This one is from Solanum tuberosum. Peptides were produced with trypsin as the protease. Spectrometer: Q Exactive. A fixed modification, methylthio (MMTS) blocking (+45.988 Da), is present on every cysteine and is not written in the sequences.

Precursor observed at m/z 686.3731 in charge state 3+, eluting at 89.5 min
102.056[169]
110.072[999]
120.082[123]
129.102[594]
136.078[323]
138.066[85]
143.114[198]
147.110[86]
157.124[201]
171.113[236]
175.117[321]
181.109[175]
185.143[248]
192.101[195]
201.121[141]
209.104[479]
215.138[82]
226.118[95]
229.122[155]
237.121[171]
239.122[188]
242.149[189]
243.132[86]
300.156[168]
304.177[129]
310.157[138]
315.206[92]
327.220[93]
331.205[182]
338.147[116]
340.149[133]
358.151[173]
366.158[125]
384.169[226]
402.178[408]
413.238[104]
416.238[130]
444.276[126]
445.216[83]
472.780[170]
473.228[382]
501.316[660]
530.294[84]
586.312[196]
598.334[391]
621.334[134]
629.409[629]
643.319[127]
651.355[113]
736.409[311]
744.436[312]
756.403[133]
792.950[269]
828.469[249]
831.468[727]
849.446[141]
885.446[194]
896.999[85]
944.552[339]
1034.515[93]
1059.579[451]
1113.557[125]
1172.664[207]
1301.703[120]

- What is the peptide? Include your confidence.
  #1 YTHALGLELDLSDKGLGVR (99%)

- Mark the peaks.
  175.117: y1, 331.205: y3, 501.316: y5, 629.409: y6, 315.206: y6^2+, 744.436: y7, 831.468: y8, 416.238: y8^2+, 944.552: y9, 472.780: y9^2+, 1059.579: y10, 530.294: y10^2+, 1172.664: y11, 1301.703: y12, 651.355: y12^2+, 736.409: y14^2+, 792.950: y15^2+, 828.469: y16^2+, 896.999: y17^2+, 598.334: y17^3+, 402.178: b3, 643.319: b6, 756.403: b7, 885.446: b8, 1113.557: b10, 384.169: b3-18, 237.121: a2, 171.113: int LG, 181.109: int HA-28, 201.121: int LS, 209.104: int HA, 215.138: int LE-28, 242.149: int ALG, 243.132: int LE, 300.156: int GLE, 413.238: int LGLE, 102.056: immonium E, 110.072: immonium H, 136.078: immonium Y